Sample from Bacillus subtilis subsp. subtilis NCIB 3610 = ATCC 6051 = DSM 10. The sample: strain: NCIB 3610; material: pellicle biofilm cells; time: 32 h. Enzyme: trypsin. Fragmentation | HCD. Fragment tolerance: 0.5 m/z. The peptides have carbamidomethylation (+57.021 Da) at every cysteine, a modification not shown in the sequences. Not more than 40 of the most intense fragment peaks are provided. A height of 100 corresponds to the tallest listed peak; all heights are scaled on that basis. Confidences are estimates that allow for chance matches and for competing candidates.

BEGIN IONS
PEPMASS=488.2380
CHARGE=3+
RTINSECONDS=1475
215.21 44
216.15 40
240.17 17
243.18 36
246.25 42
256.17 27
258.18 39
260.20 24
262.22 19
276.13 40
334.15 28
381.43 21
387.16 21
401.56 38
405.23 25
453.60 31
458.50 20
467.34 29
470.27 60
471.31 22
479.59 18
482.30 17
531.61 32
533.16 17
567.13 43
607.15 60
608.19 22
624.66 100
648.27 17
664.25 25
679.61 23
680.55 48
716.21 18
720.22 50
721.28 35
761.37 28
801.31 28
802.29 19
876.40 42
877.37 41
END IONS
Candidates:
#1 SQDAFLHMKEEK, probability 0.99
Error: -0.0 ppm; Share of listed intensity explained: 30%; Bond coverage: 8 of 11; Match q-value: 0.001; Protein's organism: Bacillus subtilis; Measured neutral mass: 1461.692 Da
Matched peaks: 624.66 -> y10++, 567.13 -> y9++, 276.13 -> y2, 401.56 -> y6++, 531.61 -> y8++, 801.31 -> y6, 405.23 -> y3, 664.25 -> y5, 387.16 -> y3-H2O, 482.30 -> prec-H2O+++, 533.16 -> y4